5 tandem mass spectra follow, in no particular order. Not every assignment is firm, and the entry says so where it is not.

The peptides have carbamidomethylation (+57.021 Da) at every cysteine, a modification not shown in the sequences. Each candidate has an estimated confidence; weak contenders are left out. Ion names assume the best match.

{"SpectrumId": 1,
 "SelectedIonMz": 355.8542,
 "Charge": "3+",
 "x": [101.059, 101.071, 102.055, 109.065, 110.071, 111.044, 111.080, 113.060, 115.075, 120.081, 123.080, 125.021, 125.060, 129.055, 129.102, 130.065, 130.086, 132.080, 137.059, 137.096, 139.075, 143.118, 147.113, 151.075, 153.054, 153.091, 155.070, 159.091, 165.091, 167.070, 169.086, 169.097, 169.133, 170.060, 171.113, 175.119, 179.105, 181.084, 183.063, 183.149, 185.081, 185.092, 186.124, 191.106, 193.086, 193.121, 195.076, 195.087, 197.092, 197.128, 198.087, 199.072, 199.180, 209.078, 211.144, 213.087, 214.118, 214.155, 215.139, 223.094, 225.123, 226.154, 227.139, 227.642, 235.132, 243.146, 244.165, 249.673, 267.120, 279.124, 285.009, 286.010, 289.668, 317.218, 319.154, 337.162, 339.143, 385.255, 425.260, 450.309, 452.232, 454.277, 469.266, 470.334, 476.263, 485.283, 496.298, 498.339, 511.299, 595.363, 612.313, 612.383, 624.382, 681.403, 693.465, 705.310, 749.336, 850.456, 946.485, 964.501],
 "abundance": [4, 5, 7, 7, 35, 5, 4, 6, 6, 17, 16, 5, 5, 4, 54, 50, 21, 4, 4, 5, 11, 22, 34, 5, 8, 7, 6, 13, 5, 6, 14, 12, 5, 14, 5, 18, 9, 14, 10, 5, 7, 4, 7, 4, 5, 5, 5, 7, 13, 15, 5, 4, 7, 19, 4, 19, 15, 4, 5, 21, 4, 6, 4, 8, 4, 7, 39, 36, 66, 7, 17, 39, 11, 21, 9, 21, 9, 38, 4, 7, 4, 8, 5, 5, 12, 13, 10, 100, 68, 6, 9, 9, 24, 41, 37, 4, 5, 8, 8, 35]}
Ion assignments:
y1 +K 147.113
y3 +GL 317.218
y4 +H 454.277
y4++ 227.642
y5 +G 511.299
y6 +I 624.382
y7 +G 681.403
y9 +N[-17.0265]W 964.501
b2 +TN[-17.0265] 199.072
b7 749.336
y1-H2O 129.102
y1-NH3 130.086
y8-NH3 850.456
imm H 110.071
imm W 159.091
Best hit: TN[-17.0265]WGIGHGLK 65%

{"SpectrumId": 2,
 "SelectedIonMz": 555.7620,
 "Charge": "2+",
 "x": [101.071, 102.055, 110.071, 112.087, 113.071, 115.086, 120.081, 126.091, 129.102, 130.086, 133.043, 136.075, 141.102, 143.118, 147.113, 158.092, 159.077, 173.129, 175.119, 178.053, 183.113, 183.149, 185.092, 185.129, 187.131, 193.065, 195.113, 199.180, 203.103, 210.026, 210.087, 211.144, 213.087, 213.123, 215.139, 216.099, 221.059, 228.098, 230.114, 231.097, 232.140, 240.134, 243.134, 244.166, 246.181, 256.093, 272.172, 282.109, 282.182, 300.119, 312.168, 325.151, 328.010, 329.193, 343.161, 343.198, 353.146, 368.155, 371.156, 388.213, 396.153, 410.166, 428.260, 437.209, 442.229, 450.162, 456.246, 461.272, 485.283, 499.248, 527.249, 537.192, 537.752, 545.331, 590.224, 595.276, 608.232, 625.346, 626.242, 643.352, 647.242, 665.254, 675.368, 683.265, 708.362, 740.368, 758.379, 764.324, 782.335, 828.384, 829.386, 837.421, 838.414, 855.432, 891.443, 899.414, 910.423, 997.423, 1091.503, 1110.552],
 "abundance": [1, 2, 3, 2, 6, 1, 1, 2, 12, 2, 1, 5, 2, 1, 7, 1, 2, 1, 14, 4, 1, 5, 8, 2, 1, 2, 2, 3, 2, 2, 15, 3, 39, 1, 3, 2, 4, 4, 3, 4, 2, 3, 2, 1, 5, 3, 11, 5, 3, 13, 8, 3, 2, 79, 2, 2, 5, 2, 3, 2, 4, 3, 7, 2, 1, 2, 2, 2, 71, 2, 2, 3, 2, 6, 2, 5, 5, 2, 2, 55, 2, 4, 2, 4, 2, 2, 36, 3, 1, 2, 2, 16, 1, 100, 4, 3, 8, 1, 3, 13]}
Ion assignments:
y1 +R 175.119
y2 +G 232.140
y3 +P 329.193
y4 +V 428.260
y5 +G 485.283
y7 +SA 643.352
y8 +D 758.379
y9 +P 855.432
b3 +N[-17.0265]GT 256.093
b4 +P 353.146
b7 +DSA 626.242
b8 +G 683.265
b9 +V 782.335
y1-NH3 158.092
y3-NH3 312.168
y7-H2O 625.346
y8-H2O 740.368
y9-H2O 837.421
b5-H2O 450.162
b6-H2O 537.192
b7-H2O 608.232
b8-H2O 665.254
b9-H2O 764.324
a3 228.098
a4 325.151
int(GT) 159.077
int(PD-CO) 185.092
int(PD) 213.087
int(SAG) 216.099
int(PDS-H2O) 282.109
int(PDS) 300.119
int(GTPD) 371.156
int(PDSAGV) 527.249
imm R-NH3 112.087
Best hit: N[-17.0265]GTPDSAGVPGR 70%

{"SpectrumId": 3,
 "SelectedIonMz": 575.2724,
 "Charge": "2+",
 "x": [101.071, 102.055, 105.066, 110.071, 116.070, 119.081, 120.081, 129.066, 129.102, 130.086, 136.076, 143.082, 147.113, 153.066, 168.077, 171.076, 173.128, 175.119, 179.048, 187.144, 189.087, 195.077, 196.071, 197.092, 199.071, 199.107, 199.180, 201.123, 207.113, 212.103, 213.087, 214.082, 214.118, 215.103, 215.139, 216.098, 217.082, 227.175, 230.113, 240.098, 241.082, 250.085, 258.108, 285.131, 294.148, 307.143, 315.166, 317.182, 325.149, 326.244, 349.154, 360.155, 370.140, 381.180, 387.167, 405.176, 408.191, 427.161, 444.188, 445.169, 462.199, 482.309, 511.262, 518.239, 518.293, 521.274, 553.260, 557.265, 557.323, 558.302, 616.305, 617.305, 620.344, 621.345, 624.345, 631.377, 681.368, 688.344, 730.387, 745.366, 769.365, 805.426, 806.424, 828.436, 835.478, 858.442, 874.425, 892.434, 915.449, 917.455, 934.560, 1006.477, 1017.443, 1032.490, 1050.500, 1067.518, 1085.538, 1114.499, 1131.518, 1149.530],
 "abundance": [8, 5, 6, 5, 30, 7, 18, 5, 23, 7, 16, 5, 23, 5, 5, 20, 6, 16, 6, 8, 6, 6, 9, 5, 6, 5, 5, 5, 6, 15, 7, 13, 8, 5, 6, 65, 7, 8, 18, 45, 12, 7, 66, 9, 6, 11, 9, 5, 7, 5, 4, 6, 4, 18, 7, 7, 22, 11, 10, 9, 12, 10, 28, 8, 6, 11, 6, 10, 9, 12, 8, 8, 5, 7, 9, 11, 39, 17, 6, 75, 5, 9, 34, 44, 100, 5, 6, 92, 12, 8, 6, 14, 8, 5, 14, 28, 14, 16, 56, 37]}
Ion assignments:
y1 +K 147.113
y2 +M[+15.9949] 294.148
y3 +S 381.180
y4 +H 518.239
y6 +IG 688.344
y7 +G 745.366
y8 +F 892.434
y9 +N 1006.477
b2 +[+42.0106]-TN 258.108
b3 +F 405.176
b4 +G 462.199
b7 +IGH 769.365
y1-H2O 129.102
y1-NH3 130.086
y3-CH4SO 317.182
y5-CH4SO 511.262
y6-CH4SO 624.345
y7-CH4SO 681.368
y8-CH4SO 828.436
y8-H2O 874.425
b2-H2O 240.098
b2-NH3 241.082
b3-H2O 387.167
b4-H2O 444.188
b4-NH3 445.169
a1 116.070
a2 230.113
prec 1149.530
imm H 110.071
imm F 120.081
Best hit: [+42.0106]-TNFGIGHSM[+15.9949]K 75%

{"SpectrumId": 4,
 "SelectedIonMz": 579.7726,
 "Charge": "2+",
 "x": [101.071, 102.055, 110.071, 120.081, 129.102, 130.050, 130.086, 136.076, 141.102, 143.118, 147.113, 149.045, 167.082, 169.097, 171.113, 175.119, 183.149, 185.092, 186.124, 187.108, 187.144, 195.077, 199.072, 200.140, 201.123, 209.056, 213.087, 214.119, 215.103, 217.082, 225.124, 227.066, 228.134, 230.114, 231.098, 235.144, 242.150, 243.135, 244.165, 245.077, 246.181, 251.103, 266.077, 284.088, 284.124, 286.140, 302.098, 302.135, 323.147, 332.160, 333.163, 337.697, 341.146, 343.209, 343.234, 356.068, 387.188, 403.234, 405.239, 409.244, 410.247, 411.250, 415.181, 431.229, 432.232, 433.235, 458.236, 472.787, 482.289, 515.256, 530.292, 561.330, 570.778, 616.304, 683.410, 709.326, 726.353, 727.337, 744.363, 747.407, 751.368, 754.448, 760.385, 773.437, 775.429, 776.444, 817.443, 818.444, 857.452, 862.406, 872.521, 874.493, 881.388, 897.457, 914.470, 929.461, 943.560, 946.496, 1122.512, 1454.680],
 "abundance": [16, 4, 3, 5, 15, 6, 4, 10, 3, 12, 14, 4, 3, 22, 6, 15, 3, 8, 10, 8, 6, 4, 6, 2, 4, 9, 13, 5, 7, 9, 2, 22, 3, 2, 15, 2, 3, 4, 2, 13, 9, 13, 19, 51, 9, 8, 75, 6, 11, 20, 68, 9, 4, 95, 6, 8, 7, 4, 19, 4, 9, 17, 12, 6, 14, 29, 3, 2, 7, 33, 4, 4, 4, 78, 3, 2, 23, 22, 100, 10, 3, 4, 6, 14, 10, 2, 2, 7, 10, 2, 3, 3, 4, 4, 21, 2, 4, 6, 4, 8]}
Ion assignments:
y1 +R 175.119
y3 +PA 343.209
y4 +D 458.236
y5 +G 515.256
y6 +T 616.304
y7 +Q 744.363
y8 +L 857.452
y9 +G 914.470
b2 +[+42.0106]-DS 245.077
b3 +G 302.098
b4 +L 415.181
y7-H2O 726.353
y7-NH3 727.337
b2-H2O 227.066
b3-H2O 284.088
a1 130.050
a2 217.082
a4 387.188
int(PA-CO) 141.102
int(GL-CO) 143.118
int(PA) 169.097
int(GL) 171.113
int(DP-CO) 185.092
int(DP) 213.087
int(QT) 230.114
int(LQ) 242.150
int(DPA) 284.124
int(GDPA) 341.146
imm Q 101.071
Best hit: [+42.0106]-DSGLQTGDPAR 80%

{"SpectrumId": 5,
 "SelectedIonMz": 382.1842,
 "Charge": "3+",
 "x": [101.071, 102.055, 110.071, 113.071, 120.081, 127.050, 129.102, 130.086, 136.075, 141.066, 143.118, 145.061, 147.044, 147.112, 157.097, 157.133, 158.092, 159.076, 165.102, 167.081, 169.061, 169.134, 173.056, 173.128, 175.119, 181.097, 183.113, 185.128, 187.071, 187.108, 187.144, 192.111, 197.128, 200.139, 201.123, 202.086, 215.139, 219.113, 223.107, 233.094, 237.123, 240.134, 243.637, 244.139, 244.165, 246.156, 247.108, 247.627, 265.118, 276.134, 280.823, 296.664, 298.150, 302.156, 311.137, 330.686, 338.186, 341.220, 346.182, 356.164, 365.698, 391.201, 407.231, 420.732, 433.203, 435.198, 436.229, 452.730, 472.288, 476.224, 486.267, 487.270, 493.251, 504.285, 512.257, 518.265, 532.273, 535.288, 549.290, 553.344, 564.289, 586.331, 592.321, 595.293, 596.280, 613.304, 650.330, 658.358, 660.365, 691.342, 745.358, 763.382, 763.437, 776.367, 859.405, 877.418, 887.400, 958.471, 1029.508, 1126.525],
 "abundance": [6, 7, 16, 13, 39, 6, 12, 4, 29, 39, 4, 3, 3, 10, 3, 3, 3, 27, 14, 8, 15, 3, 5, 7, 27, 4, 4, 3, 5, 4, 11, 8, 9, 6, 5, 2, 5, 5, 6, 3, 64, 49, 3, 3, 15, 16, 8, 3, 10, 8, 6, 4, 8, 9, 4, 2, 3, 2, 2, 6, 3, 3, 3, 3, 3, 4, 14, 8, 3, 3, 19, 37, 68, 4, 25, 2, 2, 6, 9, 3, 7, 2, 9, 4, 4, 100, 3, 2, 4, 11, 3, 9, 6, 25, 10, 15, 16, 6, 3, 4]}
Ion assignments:
y1 +R 175.119
y2 +A 246.156
y3++ +H 192.111
y4 +E 512.257
y5 +T 613.304
y6 +Y 776.367
y7 +T 877.418
b2 +D[-18.0106]A 169.061
y1-NH3 158.092
y4-H2O++ 247.627
y5-H2O 595.293
y5-NH3 596.280
y5-H2O++ 298.150
y7-H2O 859.405
y8-H2O 958.471
y9-H2O 1029.508
a2 141.066
a3 240.134
imm E 102.055
imm H 110.071
imm Y 136.075
Best hit: D[-18.0106]AVTYTEHAR 55%; alternatively DAVT[-18.0106]YTEHAR 30%
The fragments leave the site open.

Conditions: In terms of species, the sample is from Nicotiana benthamiana. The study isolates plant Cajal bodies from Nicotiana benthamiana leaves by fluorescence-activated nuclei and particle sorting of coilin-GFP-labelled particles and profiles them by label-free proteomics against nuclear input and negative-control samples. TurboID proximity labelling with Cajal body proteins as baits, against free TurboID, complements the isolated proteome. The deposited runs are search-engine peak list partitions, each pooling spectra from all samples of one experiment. Proteins were digested with trypsin. These are deconvoluted peaks, so an ion of higher charge, the precursor included, can appear at its 1+ m/z.